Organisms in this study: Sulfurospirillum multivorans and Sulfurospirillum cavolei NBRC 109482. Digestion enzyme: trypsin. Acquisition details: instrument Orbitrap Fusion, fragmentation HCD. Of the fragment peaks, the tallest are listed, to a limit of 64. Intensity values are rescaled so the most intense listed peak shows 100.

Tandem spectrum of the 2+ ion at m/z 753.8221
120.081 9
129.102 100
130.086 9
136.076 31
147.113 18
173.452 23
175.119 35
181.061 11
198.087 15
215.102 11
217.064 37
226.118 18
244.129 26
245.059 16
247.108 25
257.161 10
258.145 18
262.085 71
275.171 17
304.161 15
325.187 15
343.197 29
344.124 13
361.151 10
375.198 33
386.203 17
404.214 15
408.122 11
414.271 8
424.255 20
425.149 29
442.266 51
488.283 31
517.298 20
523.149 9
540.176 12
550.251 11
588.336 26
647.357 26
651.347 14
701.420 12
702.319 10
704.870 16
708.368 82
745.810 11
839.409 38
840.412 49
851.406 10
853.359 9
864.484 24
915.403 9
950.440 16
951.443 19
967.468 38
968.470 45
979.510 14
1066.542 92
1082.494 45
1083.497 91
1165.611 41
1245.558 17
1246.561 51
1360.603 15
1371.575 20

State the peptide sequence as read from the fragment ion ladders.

Precursor at m/z 753.8221 and 2+, hence neutral mass 1505.630 Da.

y ions read from the C-terminal end; the starting point is water plus a proton (19.018):
y1 175.119: +156.101 = R
y2 304.161: +129.042 = E
y3 375.198: +71.037 = A
y4 488.283: +113.085 = L/I
y5 651.347: +163.064 = Y
y6 708.368: +57.021 = G
y7 839.409: +131.041 = M
y8 967.468: +128.059 = Q
y9 1082.494: +115.026 = D
y10 1245.558: +163.064 = Y
Taking the last y ion from MH+ leaves 261.08 = perhaps C(+57.02) + T, or M(+15.99) + N (order unknown)

Here is the b series, read from the N-terminus and starting from a proton (1.007):
b2 262.085: +261.078 = perhaps C(+57.02) + T, or M(+15.99) + N (order unknown)
b3 425.149: +163.064 = Y
b4 540.176: +115.027 = D

These singly charged ions give only part of the sequence: {261.078}YDQMGYLAER. L stands for leucine or isoleucine, which have the same mass.

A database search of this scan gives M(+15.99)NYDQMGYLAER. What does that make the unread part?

261.078 Da is M(+15.99)N, whose residues add up to 261.078.
The peptide's calculated mass is 1505.628 Da.

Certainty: near certain
Peak assignments: 708.368 -> y6; 262.085 -> b2; 1082.494 -> y9; 968.470 -> y8 13C; 839.409 -> y7; 967.468 -> y8; 175.119 -> y1; 375.198 -> y3; 488.283 -> y4; 136.076 -> Y immonium; 425.149 -> b3; 951.443 -> y8-17 13C; 1245.558 -> y10; 950.440 -> y8-17; 245.059 -> b2-17; 304.161 -> y2; 198.087 -> b2-64; 651.347 -> y5; 540.176 -> b4; 408.122 -> b3-17; 361.151 -> b3-64; 523.149 -> b4-17